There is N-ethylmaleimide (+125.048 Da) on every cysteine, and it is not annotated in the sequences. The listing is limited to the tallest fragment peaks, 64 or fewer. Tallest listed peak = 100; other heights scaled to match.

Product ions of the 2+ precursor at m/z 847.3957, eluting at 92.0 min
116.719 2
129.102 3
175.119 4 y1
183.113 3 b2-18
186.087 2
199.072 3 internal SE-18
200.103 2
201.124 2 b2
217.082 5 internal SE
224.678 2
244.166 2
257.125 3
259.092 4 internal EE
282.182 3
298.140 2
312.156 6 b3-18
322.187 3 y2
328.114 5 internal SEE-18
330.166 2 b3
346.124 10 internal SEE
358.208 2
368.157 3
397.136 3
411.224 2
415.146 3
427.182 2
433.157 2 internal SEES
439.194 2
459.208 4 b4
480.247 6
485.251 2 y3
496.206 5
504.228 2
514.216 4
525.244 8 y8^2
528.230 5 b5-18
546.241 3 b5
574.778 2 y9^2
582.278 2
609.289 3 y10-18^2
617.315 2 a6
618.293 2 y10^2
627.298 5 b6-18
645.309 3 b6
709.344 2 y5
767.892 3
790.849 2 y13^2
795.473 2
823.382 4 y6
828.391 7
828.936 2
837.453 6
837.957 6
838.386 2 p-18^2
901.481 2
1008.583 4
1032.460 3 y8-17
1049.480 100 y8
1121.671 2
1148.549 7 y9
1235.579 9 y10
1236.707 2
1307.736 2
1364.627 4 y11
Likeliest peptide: LSEESVPENSHYFR
ID confidence: 0.99
Modifications: none
Measured neutral mass: 1692.777 Da
Order not shown by the fragments: P7-E8, S10-H11

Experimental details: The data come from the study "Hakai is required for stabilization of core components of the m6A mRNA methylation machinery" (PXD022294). Source species: Drosophila melanogaster. Sample details: strain: S2R+; material: cells; genotype: control knockdown (lacZ dsRNA). The proteins had been digested by trypsin. Instrument: Q Exactive Plus; fragmentation: HCD.